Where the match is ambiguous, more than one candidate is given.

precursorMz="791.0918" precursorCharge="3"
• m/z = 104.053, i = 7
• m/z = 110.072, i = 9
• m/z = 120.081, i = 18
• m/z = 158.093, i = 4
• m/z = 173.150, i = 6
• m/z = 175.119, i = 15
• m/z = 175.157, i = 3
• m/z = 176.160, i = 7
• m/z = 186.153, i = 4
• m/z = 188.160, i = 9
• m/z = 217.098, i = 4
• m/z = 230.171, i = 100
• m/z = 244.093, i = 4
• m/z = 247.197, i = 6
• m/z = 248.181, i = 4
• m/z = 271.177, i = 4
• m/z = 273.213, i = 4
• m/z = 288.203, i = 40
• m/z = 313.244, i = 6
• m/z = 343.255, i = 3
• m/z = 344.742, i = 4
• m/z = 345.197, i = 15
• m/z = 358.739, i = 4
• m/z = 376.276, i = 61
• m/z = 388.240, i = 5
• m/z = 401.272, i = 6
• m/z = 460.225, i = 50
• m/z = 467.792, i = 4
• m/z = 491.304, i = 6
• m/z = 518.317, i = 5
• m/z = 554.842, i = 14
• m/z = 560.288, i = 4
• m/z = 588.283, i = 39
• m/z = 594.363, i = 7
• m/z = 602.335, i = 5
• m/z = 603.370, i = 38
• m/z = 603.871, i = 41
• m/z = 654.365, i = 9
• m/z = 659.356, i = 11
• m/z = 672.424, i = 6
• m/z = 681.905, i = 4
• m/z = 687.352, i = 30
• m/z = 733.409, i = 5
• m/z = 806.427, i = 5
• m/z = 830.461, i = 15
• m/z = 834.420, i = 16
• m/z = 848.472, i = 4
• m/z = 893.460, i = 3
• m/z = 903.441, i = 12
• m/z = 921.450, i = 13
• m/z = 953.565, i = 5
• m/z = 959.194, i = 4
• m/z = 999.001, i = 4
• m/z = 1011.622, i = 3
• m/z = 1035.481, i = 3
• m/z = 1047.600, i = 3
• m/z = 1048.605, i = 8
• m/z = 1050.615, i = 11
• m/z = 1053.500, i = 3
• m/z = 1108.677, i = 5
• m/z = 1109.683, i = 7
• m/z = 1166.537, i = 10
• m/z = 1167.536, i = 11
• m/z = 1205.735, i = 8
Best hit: (tmt)-DDQVFSMNPPK(tmt)YDK(tmt)
How sure: 99%
Mass error: +1.6 ppm | Intensity explained: 73% | Cleavages seen: 12 of 13 | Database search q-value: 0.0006 | Source protein: Myosin-4 (Myh4, Q5SX39) | Protein positions: 74-87 | Taxon: Mus musculus | Precursor neutral mass: 2370.254 Da | Residues whose order the peaks leave open: M7-N8
Ions assigned:
y1 +K(tmt) 376.276
y2 +D 491.304
y3 +Y 654.365
y4 +K(tmt) 1011.622
y5 +P 1108.677
y5 2+ 554.842
y6 +P 1205.735
y6 2+ 603.370
b1 +(tmt)-D 345.197
b2 +D 460.225
b3 +Q 588.283
b4 +V 687.352
b5 +F 834.420
b6 +S 921.450
b8 +MN 1166.537
y6-H2O 2+ 594.363
b6-H2O 903.441
a3 560.288
a4 659.356
a5 806.427
a6 893.460
internal-DQ 244.093
internal-PK(tmt)YD 733.409
internal-PPK(tmt)YD 830.461
Imm-M 104.053
Imm-F 120.081
whole tag 230.171
y6 2+ isotope 603.871
y5 isotope 1109.683
b8 isotope 1167.536

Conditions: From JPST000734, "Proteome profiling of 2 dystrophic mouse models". Source organism: Mus musculus. Recorded for this sample: strain: C57BL/6 background; material: tibialis anterior muscle; health: mixed: healthy and Duchenne muscular dystrophy models; time: 16 weeks of age; multiplexed genotypes: wild type, mdx, mdx52 (3 mice each); fraction: IEF fraction 52. The enzyme used for digestion was trypsin. Fragmentation by HCD; spectra measured on Q Exactive.